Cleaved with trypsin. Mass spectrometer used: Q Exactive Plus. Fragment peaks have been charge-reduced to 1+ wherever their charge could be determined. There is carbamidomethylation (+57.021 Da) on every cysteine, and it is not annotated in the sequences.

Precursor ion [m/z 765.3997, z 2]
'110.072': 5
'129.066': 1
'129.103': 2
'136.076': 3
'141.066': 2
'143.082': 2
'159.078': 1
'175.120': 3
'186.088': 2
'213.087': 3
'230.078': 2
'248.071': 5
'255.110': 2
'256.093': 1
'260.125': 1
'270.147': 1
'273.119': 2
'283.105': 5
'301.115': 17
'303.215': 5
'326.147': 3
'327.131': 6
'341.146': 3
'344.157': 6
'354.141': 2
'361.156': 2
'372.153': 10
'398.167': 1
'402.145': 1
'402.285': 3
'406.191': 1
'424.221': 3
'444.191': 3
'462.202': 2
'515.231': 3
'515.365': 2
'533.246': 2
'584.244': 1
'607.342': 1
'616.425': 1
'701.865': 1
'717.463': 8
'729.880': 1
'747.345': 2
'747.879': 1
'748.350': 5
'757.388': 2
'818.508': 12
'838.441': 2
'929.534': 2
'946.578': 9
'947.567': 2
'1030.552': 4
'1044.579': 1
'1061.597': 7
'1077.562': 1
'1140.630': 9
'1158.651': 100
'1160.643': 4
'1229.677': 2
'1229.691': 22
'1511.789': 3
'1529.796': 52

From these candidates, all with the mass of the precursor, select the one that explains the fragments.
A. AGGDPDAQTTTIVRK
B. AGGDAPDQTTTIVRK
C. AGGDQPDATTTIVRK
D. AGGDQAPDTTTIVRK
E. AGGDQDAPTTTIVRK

B, which is AGGDAPDQTTTIVRK.

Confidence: 99%
Peak identities: b(2) = 129.07 | y(1)-H2O = 129.10 | b(3) = 186.09 | int(PD) = 213.09 | int(GGD) = 230.08 | a(4) = 273.12 | b(4)-H2O = 283.11 | b(4) = 301.12 | y(2) = 303.22 | int(PDQ) = 341.15 | a(5) = 344.16 | b(5)-H2O = 354.14 | b(5) = 372.15 | y(3) = 402.29 | y(4) = 515.37 | y(5) = 616.43 | y(6) = 717.46 | y(14)(2+) = 729.88 | y(7) = 818.51 | y(8)-NH3 = 929.53 | y(8) = 946.58 | y(9)-NH3 = 1044.58 | y(9) = 1061.60 | y(10)-H2O = 1140.63 | y(10) = 1158.65 | y(11) = 1229.69 | parent = 1529.80